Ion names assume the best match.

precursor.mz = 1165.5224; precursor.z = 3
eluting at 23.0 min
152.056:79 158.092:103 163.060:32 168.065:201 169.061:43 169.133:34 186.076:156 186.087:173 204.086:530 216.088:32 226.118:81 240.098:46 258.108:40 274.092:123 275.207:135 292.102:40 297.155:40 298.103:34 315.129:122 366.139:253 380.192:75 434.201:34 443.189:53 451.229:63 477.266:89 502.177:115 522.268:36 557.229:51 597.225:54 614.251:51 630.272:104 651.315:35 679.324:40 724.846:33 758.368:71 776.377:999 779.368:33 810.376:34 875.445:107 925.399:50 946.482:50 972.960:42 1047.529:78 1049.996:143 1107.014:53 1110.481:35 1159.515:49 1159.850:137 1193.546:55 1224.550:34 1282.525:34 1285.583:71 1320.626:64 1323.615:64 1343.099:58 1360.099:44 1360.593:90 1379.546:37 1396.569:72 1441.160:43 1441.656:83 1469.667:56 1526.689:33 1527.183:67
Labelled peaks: {"275.207": "y2", "477.266": "y4", "679.324": "y6", "776.377": "y7", "875.445": "y8", "946.482": "y9", "1047.529": "y10", "1320.626": "y13", "724.846": "y14++", "972.960": "y19++", "1049.996": "y21++", "1107.014": "y22++", "1285.583": "y26++", "1343.099": "y27++", "1441.160": "y29++", "1469.667": "y30++", "1526.689": "y31++", "186.087": "b2", "315.129": "b3", "443.189": "b4", "557.229": "b5", "614.251": "b6", "810.376": "b8", "925.399": "b9", "1110.481": "b11", "1282.525": "b13", "1396.569": "b14", "758.368": "y7-H2O", "169.061": "b2-NH3", "298.103": "b3-NH3", "597.225": "b6-NH3", "1379.546": "b14-NH3", "158.092": "a2", "1159.515": "parent-H2O+++", "1159.850": "parent-NH3+++", "226.118": "int. PQ", "240.098": "int. EQ-H2O", "258.108": "int. EQ", "297.155": "int. PQA", "380.192": "int. PGPQ", "451.229": "int. PGPQA", "502.177": "int. PSDSD", "522.268": "int. PGPQAA", "630.272": "int. PSDSDK", "1441.656": "y29++ isotope", "1527.183": "y31++ isotope"}
Peptide matches:
#1 NAEQNGPVDGQGDNPGPQAAEQGTDTAVPSDSDKK (0.99)
Chemical formula: C140H220N44O61 | Share of listed intensity explained: 68% | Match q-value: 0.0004 | Measured neutral mass: 3493.545 Da | Order taken from the database: N1-A2, P7-V8, G10-Q11, G12-D13, P15-G16, P17-E21, G23-D25, S30-D31, S32-D33

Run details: Cleavage enzyme: trypsin. Fragmentation: HCD.